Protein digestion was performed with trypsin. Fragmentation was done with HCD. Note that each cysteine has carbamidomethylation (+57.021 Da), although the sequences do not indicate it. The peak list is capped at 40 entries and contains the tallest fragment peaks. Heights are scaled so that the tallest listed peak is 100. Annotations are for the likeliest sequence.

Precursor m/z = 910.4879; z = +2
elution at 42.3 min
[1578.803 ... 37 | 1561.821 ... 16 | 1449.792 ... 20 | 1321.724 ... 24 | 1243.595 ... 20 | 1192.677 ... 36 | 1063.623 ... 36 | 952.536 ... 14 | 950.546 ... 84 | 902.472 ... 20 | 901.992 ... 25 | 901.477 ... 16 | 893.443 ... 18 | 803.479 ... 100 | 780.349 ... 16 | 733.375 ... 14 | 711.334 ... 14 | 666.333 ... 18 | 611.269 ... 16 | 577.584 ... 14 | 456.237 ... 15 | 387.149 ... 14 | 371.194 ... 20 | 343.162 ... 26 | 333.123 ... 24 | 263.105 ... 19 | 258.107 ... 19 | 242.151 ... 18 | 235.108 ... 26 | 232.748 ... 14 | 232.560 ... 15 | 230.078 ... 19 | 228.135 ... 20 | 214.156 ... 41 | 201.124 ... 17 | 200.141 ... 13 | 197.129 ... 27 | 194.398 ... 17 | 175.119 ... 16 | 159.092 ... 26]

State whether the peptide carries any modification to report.
No modification to report.

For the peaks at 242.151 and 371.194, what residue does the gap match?
Peak-to-peak difference 129.043; matches glutamate (E), residue mass 129.043.

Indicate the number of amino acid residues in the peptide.
Residue count: 15.

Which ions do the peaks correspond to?
175.119 [y1] | 197.129 [internal PV] | 214.156 [a2] | 242.151 [b2] | 258.107 [internal EQ] | 371.194 [b3] | 387.149 [internal EQE] | 611.269 [b5-NH3] | 803.479 [y7] | 901.477 [prec-H2O++] | 950.546 [y8] | 1063.623 [y9] | 1192.677 [y10] | 1321.724 [y11] | 1449.792 [y12] | 1578.803 [y13]

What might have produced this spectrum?
#1 QIEQEEIFPVSVFVR: firm

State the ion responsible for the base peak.
mz=803.479; ion=y7; description=the last 7 residues (PVSVFVR), charge 1+

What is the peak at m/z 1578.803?
Peak m/z 1578.803 -> y13: the last 13 residues (EQEEIFPVSVFVR), charge 1+.